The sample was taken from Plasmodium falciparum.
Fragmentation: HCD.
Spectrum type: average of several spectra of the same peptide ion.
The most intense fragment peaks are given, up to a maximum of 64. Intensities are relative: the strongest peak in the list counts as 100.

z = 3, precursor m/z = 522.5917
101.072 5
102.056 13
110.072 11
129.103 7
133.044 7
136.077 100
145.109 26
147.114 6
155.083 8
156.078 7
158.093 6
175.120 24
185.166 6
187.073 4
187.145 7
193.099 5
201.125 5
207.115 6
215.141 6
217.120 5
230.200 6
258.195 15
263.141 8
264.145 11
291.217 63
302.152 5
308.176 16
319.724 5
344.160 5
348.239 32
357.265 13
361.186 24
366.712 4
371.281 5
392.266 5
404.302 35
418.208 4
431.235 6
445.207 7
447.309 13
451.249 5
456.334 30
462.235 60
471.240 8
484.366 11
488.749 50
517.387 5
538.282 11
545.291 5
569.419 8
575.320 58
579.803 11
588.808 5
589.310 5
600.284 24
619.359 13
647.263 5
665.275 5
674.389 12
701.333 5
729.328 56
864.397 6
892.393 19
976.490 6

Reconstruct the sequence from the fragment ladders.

The neutral mass calculated from the precursor m/z 522.5917 and charge 3+ is 1564.753 Da.

y series, C-terminal residue first, counted from water plus a proton (19.018):
y1 175.120: +156.102 = R
y(n) 361.186: +186.066 = possibly W, or A + D, or E + G (order not shown)
y(n) 462.235: +101.049 = T
y(n) 575.320: +113.085 = L/I
y(n) 674.389: +99.069 = V
Beyond the last y ion, up to the whole peptide (MH+): 891.37 = a stretch that the mass alone does not identify

b ladder (N-terminus first), start = proton (1.007):
b1 308.176: +307.169 = Y with the terminal +144.10
b2 471.240: +163.064 = Y
b3 600.284: +129.044 = E
b4 729.328: +129.044 = E
b5 892.393: +163.065 = Y

Result: [iTRAQ4plex]-YYEEYVLT(186.066 Da)R, incomplete where a mass is shown. Each L may be isoleucine.

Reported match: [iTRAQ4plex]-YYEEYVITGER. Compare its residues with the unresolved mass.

GE accounts for the 186.066 gap (calc. 186.064).
Its calculated mass is 1564.753 Da, and the precursor gives 1564.753.

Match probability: 0.99
Fragment matches: y1 at 175.12; y3 at 361.19; y4 at 462.24; y5 at 575.32; y6 at 674.39; b1 at 308.18; b2 at 471.24; b3 at 600.28; b4 at 729.33; b5 at 892.39; y1-17 at 158.09; y3-17 at 344.16; y4-17 at 445.21; a4 at 701.33; a5 at 864.40; internal-GE at 187.07; internal-IT-28 at 187.15; internal-IT at 215.14; internal-YV at 263.14; imm. E at 102.06; imm. Y at 136.08; tag ion at 145.11